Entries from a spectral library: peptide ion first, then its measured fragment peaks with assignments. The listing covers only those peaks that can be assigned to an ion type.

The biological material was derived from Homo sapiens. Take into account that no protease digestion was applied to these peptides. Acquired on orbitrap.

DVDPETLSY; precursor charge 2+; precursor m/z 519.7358
<pre>
  mass=770.350, height=4 <b7>
  mass=657.268, height=6 <b6>
  mass=639.263, height=5 <b6-H2O>
  mass=528.263, height=5 <int. PETLS>
  mass=443.175, height=11 <int. DPET>
  mass=342.129, height=9 <int. DPE>
  mass=330.129, height=5 <b3>
  mass=328.150, height=29 <int. PET>
  mass=310.140, height=32 <int. PET-H2O>
  mass=302.172, height=3 <int. TLS>
  mass=269.113, height=62 <y2>
  mass=251.102, height=9 <y2-H2O>
  mass=227.102, height=23 <int. PE>
  mass=215.138, height=5 <int. TL>
  mass=215.103, height=21 <b2>
  mass=213.087, height=7 <int. DP>
  mass=201.124, height=5 <int. LS>
  mass=199.108, height=7 <int. PE-CO>
  mass=187.143, height=7 <int. TL-CO>
  mass=187.107, height=76 <a2>
  mass=185.092, height=3 <int. DP-CO>
  mass=182.081, height=100 <y1>
  mass=173.129, height=4 <int. LS-CO>
  mass=136.076, height=71 <immonium Y>
  mass=102.055, height=4 <immonium E>
  mass=86.097, height=54 <immonium L/I>
  mass=84.045, height=3 <immonium E-H2O>
  mass=72.081, height=20 <immonium V>
</pre>
Match confidence: very high, 99%

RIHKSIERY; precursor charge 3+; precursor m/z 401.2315
<pre>
  mass=1201.685, height=73 <prec>
  mass=1020.603, height=9 <b8>
  mass=795.433, height=9 <y6>
  mass=667.339, height=100 <y5>
  mass=650.319, height=1 <y5-NH3>
  mass=649.328, height=10 <y5-H2O>
  mass=622.376, height=12 <b5>
  mass=580.307, height=31 <y4>
  mass=535.347, height=72 <b4>
  mass=518.318, height=1 <b4-NH3>
  mass=486.267, height=5 <int. SIER>
  mass=467.225, height=15 <y3>
  mass=407.251, height=39 <b3>
  mass=398.219, height=3 <y6++>
  mass=390.228, height=2 <b3-NH3>
  mass=389.708, height=2 <y6-NH3++>
  mass=389.238, height=7 <b3-H2O>
  mass=379.255, height=20 <a3>
  mass=338.182, height=6 <y2>
  mass=321.156, height=3 <y2-NH3>
  mass=302.688, height=2 <b5-H2O++>
  mass=270.192, height=11 <b2>
  mass=266.161, height=4 <int. HK>
  mass=259.664, height=2 <b4-NH3++>
  mass=253.165, height=1 <b2-NH3>
  mass=242.199, height=7 <a2>
  mass=204.129, height=5 <b3++>
  mass=201.123, height=2 <int. SI>
  mass=182.082, height=2 <y1>
  mass=173.128, height=5 <int. SI-CO>
  mass=136.075, height=8 <immonium Y>
  mass=112.087, height=12 <immonium R-NH3>
  mass=110.072, height=25 <immonium H>
  mass=86.097, height=7 <immonium L/I>
  mass=84.081, height=40 <immonium K-NH3>
</pre>
Match confidence: very high, 99%

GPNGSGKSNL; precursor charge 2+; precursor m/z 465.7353
<pre>
  mass=873.444, height=22 <y9>
  mass=799.374, height=5 <b9>
  mass=782.342, height=13 <b9-NH3>
  mass=776.388, height=27 <y8>
  mass=759.360, height=23 <y8-NH3>
  mass=662.346, height=33 <y7>
  mass=645.315, height=11 <y7-NH3>
  mass=605.323, height=15 <y6>
  mass=518.295, height=20 <y5>
  mass=461.272, height=5 <y4>
  mass=457.225, height=6 <prec-NH3++>
  mass=428.713, height=11 <y9-NH3++>
  mass=428.217, height=6 <y9-H2O++>
  mass=396.151, height=5 <b5-NH3>
  mass=330.177, height=5 <int. KSN>
  mass=326.146, height=6 <b4>
  mass=312.165, height=6 <int. KSN-H2O>
  mass=273.155, height=5 <int. SGK>
  mass=269.123, height=6 <b3>
  mass=252.098, height=9 <b3-NH3>
  mass=229.118, height=4 <y2-NH3>
  mass=212.104, height=9 <int. PN>
  mass=202.081, height=4 <int. SN>
  mass=186.124, height=13 <int. GK>
  mass=155.081, height=45 <b2>
  mass=132.102, height=13 <y1>
  mass=127.087, height=100 <a2>
  mass=87.056, height=46 <immonium N>
  mass=86.097, height=48 <immonium L/I>
  mass=84.081, height=17 <immonium K-NH3>
  mass=70.066, height=79 <immonium P>
</pre>
Match confidence: very high, 99%